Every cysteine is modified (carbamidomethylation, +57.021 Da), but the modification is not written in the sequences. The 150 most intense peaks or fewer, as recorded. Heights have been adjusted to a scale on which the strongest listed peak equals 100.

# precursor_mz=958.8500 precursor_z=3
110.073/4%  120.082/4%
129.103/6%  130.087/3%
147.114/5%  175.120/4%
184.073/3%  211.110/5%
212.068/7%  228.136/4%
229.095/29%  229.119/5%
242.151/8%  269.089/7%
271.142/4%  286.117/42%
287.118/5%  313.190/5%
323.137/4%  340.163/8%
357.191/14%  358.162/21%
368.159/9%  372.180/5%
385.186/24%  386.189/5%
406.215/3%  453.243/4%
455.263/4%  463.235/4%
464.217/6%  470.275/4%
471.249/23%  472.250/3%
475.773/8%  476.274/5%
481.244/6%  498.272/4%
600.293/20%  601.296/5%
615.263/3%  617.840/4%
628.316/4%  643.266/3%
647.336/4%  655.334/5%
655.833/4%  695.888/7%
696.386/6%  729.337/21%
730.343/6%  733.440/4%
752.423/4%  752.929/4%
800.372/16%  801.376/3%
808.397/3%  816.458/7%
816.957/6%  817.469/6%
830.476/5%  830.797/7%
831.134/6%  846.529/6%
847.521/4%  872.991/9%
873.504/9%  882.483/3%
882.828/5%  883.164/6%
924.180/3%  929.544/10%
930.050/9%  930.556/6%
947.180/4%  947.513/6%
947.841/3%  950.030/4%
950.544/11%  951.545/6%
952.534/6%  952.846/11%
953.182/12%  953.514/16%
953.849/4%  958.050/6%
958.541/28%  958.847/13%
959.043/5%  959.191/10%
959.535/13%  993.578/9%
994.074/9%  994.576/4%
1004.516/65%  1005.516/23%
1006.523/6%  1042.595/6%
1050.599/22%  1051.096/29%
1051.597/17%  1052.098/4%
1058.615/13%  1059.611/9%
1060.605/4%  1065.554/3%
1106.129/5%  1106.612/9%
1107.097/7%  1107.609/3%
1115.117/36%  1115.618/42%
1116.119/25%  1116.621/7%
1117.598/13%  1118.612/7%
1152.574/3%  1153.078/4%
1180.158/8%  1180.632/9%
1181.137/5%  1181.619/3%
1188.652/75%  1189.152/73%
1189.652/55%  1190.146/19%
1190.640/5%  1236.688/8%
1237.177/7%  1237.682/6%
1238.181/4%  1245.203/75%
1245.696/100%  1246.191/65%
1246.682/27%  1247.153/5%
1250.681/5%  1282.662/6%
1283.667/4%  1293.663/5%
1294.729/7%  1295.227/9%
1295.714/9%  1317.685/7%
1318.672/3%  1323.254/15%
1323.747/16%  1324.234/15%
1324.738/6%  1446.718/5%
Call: NNGVLFENQLLQIGVKSEFRQNLGR picked at isotope +1 [90%]
Monoisotopic mass: 2872.5308 Da
Bond coverage: 13 of 24
Protein: AP-2 complex subunit alpha-1 (AP2A1, O95782)
Organism: Homo sapiens
Observed mass: 2873.528 Da (M+1 peak)
What each peak is: 175.120 y1 | 617.840 y10^2+ | 695.888 y12^2+ | 752.423 y13^2+ | 816.458 y14^2+ | 929.544 y16^2+ | 993.578 y17^2+ | 1050.599 y18^2+ | 1115.117 y19^2+ | 1188.652 y20^2+ | 1245.203 y21^2+ | 1294.729 y22^2+ | 1323.254 y23^2+ | 229.095 b2 | 286.117 b3 | 385.186 b4 | 498.272 b5 | 1106.612 y19-17^2+ | 1236.688 y21-17^2+ | 212.068 b2-17 | 269.089 b3-17 | 368.159 b4-17 | 481.244 b5-17 | 628.316 b6-17 | 357.191 a4 | 470.275 a5 | 952.846 parent-17^3+ | 228.136 internal NL | 242.151 internal QL | 271.142 internal NGV | 120.082 imm(F) | 287.118 b3 M+1 | 386.189 b4 M+1 | 696.386 y12^2+ M+1 | 752.929 y13^2+ M+1 | 816.957 y14^2+ M+1 | 930.050 y16^2+ M+1 | 930.556 y16^2+ M+2 | 953.182 parent-17^3+ M+1 | 953.514 parent-17^3+ M+2 | 953.849 parent-17^3+ M+3 | 994.074 y17^2+ M+1 | 994.576 y17^2+ M+2 | 1051.096 y18^2+ M+1 | 1051.597 y18^2+ M+2 | 1052.098 y18^2+ M+3 | 1115.618 y19^2+ M+1 | 1116.119 y19^2+ M+2 | 1116.621 y19^2+ M+3 | 1189.152 y20^2+ M+1 | 1189.652 y20^2+ M+2 | 1190.146 y20^2+ M+3 | 1245.696 y21^2+ M+1 | 1246.191 y21^2+ M+2 | 1295.227 y22^2+ M+1 | 1323.747 y23^2+ M+1

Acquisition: Sample: Homo sapiens. Proteins were cut into peptides with trypsin. Peptides were fragmented with HCD.